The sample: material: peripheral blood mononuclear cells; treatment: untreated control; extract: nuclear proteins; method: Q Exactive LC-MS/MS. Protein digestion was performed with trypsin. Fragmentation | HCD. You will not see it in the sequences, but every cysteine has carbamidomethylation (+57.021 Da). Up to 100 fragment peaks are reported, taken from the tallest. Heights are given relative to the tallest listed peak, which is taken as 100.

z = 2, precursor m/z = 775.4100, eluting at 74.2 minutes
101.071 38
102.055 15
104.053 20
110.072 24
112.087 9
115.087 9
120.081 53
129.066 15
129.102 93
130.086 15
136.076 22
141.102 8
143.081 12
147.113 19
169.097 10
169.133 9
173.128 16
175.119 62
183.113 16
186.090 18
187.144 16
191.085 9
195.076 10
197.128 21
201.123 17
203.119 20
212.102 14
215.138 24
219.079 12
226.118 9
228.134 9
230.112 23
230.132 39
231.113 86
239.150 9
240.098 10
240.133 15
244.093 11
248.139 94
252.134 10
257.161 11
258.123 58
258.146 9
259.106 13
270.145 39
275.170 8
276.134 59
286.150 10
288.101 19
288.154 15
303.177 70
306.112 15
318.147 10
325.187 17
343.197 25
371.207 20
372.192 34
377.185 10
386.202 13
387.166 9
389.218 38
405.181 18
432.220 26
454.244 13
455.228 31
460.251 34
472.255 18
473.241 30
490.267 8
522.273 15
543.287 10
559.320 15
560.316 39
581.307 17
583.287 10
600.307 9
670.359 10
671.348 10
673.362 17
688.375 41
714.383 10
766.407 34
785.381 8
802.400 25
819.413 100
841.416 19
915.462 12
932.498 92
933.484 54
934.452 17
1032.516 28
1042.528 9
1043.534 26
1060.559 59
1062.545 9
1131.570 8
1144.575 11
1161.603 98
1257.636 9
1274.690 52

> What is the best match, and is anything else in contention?
QFLTQLMQKEQR (very high, 99%)

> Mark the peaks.
101.07: a(1); 102.06: E immonium; 104.05: M immonium; 112.09: R-NH3 immonium; 120.08: F immonium; 175.12: y(1); 187.14: int LT-CO; 197.13: int LT-H2O; 212.10: int TQ-H2O; 215.14: int LT; 230.11: int TQ; 240.13: int KE-H2O; 248.14: a(2); 257.16: int QK; 258.12: b(2)-H2O; 258.15: int KE; 259.11: b(2)-NH3; 276.13: b(2); 286.15: y(2)-NH3; 303.18: y(2); 325.19: int LTQ-H2O; 343.20: int LTQ; 371.21: b(3)-H2O; 372.19: b(3)-NH3; 386.20: int QKE; 389.22: b(3); 432.22: y(3); 472.26: b(4)-H2O; 473.24: b(4)-NH3; 490.27: b(4); 522.27: y(8)-NH3++; 543.29: y(4)-NH3; 560.32: y(4); 581.31: y(9)++; 670.36: y(5)-H2O; 671.35: y(5)-NH3; 688.38: y(5); 714.38: b(6)-NH3; 766.41: precursor-H2O++; 819.41: y(6); 932.50: y(7); 1043.53: y(8)-NH3; 1060.56: y(8); 1144.58: y(9)-NH3; 1161.60: y(9); 1274.69: y(10)

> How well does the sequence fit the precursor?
-1.8 ppm, based on a calculated m/z of 775.4114.